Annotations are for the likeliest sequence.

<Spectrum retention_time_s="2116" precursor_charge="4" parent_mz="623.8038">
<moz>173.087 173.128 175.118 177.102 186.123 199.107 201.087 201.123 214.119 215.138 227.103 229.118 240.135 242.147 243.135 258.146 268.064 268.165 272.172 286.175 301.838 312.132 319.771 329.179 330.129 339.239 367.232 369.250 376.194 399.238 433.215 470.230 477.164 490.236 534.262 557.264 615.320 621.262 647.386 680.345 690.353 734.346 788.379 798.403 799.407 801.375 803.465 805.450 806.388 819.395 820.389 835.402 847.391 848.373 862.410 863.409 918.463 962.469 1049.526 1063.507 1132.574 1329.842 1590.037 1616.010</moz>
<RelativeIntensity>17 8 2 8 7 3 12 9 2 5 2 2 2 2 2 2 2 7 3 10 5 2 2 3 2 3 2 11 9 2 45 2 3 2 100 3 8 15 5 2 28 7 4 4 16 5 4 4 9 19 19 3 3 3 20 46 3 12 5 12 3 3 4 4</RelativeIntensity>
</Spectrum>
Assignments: 175.12 y1 +R, 376.19 y3 +NS, 433.22 y4 +G, 534.26 y5 +T, 690.35 y7 +GV, 819.40 y8 +E, 918.46 y9 +V, 201.09 b2 +AE, 330.13 b3 +E, 477.16 b4 +M[Oxidation], 847.39 b7 +LKE, 615.32 y6-H2O, 173.13 internal-VT-CO, 186.12 internal-GK, 201.12 internal-VT, 214.12 internal-NV, 229.12 internal-EV, 240.14 internal-KE-H2O, 258.15 internal-KE, 399.24 internal-GKNV
Sequence: AEEM[Oxidation]LKEVDDGKNVVEGVTGNSR
Estimated probability: 99%
Elemental formula: C101H170N30O41S
Monoisotopic mass: 2491.1860 Da
Precursor mass error: +0.0 ppm
Matched intensity: 47%
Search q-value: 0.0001
Organism: Sordaria macrospora
Precursor neutral mass: 2491.186 Da
Residues whose order the peaks leave open: A1-E2, L5-E7, V8-V14, G17-V18, N21-S22
Probable co-eluting peptide: IATVGALSDM[Oxidation]PR, 2+, precursor 623.82. Ions: 272.17 y2, 286.18 b3, 621.26 y5, 734.35 y6, 862.41 y8

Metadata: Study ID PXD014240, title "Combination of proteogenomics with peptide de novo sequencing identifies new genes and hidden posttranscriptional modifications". Origin (species): Sordaria macrospora. Conditions of this sample: strain: R19027 (wild type); genotype: wild type; genome: PRJNA391581; material: mycelium; time: 7 days; medium: BMM liquid medium; method: trypsin digestion, pH 8. The sample was digested using trypsin.